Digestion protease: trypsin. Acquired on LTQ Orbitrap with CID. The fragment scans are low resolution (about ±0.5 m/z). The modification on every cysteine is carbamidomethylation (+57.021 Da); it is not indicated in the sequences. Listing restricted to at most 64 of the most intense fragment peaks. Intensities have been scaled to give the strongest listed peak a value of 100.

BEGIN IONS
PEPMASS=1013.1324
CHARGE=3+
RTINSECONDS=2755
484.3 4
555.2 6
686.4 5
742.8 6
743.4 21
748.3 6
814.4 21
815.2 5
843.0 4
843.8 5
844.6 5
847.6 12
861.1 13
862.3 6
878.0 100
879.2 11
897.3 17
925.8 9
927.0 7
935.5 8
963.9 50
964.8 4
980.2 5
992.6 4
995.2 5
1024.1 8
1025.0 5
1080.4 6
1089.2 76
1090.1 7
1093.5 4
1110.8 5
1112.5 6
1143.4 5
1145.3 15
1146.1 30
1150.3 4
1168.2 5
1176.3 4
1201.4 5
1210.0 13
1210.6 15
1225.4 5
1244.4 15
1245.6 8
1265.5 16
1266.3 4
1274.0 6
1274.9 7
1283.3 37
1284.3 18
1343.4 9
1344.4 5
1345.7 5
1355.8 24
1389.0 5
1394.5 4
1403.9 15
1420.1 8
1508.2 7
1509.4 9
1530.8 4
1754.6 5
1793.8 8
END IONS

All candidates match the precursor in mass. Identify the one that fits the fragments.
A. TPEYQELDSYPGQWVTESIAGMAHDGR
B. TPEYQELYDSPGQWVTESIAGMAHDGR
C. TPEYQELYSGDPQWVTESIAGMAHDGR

(C)
The matched b and y ions number 21 for A, 22 for B and 28 for C.

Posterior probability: 99%
Peak identities: 555.2 (y5); 743.4 (y7); 748.3 (b6); 814.4 (y8); 815.2 (y8 isotope); 847.6 (b14^2); 861.1 (b7); 862.3 (b7 isotope); 878.0 (y16^2); 897.3 (b15^2); 935.5 (y17^2); 963.9 (y18^2); 1024.1 (b8); 1025.0 (b8 isotope); 1089.2 (y20^2); 1112.5 (b19^2); 1143.4 (y11); 1145.3 (y21^2); 1150.3 (b10-H2O); 1168.2 (b10); 1176.3 (b21^2); 1210.0 (y22^2); 1244.4 (y12); 1245.6 (y12 isotope); 1274.0 (y23^2); 1283.3 (b11); 1284.3 (b11 isotope); 1343.4 (y13); 1344.4 (y13 isotope); 1355.8 (y24^2); 1394.5 (b25-H2O^2); 1403.9 (b25^2); 1420.1 (y25^2); 1754.6 (y16)